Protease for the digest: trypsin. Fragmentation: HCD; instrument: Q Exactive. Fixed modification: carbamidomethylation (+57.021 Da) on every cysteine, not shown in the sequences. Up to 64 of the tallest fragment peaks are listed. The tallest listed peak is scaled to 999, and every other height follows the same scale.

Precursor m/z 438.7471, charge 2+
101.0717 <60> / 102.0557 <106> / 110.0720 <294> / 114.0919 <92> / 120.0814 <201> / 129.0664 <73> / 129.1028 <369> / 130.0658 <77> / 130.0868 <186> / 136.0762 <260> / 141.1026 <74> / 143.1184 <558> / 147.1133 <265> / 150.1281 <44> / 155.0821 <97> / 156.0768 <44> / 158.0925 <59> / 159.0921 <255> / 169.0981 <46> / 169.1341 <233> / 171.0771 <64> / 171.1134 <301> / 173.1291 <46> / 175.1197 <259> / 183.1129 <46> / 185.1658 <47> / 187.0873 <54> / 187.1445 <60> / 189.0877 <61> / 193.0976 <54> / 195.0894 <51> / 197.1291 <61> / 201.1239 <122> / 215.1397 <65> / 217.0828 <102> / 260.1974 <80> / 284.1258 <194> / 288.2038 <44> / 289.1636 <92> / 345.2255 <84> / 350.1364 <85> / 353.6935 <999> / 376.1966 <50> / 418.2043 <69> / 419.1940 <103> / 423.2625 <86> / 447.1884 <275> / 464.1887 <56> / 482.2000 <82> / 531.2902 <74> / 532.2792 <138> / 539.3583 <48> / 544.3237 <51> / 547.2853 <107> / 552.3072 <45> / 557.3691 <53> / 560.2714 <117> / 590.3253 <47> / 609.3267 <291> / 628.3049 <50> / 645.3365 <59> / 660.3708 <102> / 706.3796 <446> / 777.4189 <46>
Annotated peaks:
ion	m/z
y1 +K	147.1133
y2 +L	260.1974
y3 +Y	423.2625
y4 +E	552.3072
y5 +G	609.3267
y6 +P	706.3796
y6(2+)	353.6935
y7 +A	777.4189
b2 +VA	171.1134
y1-18	129.1028
y1-17	130.0868
a2	143.1184
int(AP-28)	141.1026
int(PG)	155.0821
int(AP)	169.0981
int(PGE)	284.1258
int(GEY)	350.1364
int(PGEY)	447.1884
int(PGEYL)	560.2714
Imm-E	102.0557
Imm-Y	136.0762
Call: VAPGEYLK
How sure: high, 99%
Competing matches: none found
PTMs: none
Calculated mass: 875.4753 Da
Matched intensity: 56%
Backbone bonds with an ion: 7 of 7
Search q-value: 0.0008
Precursor neutral mass: 875.480 Da
Order not shown by the fragments: none
Probably mixed in: HGESAWNLENR/3 at m/z 438.21, with y1 175.1197, b2 195.0894, y2 289.1636, y3 418.2043, b5 482.2000, y4 531.2902, y5 645.3365